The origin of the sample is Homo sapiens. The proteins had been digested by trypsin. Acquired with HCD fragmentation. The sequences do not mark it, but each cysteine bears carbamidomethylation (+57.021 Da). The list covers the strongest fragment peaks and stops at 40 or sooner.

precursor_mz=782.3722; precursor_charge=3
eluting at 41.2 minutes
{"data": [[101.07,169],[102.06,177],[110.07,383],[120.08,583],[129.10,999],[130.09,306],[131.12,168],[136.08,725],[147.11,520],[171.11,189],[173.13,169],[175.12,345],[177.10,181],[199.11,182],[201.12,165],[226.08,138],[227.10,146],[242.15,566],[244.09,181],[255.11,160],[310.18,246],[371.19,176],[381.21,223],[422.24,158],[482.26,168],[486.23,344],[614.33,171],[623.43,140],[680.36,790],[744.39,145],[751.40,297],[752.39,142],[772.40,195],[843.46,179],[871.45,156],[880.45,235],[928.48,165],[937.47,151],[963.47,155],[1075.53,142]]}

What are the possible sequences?
DRVDKSAVGFNEM[Oxidation]EAPTTAYK
Confidence: 99%

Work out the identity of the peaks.
m/z 102.06: imm(E)
m/z 120.08: imm(F)
m/z 129.10: y_1-H2O
m/z 130.09: y_1-NH3
m/z 136.08: imm(Y)
m/z 147.11: y_1
m/z 171.11: internal AV
m/z 177.10: b_3-H2O++
m/z 199.11: internal PT
m/z 226.08: internal NE-H2O
m/z 244.09: internal NE
m/z 255.11: b_2-NH3
m/z 310.18: y_2
m/z 371.19: internal APTT
m/z 381.21: y_3
m/z 482.26: y_4
m/z 486.23: b_4
m/z 614.33: b_5
m/z 680.36: y_6
m/z 751.40: y_7
m/z 772.40: b_7
m/z 871.45: b_8
m/z 880.45: y_8
m/z 928.48: b_9

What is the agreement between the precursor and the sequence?
The mass error is -2.5 ppm, as the calculated m/z is 782.3741.

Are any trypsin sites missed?
Missed sites: 2, after R2 and K5.

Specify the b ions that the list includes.
b4, b5, b7, b8 and b9.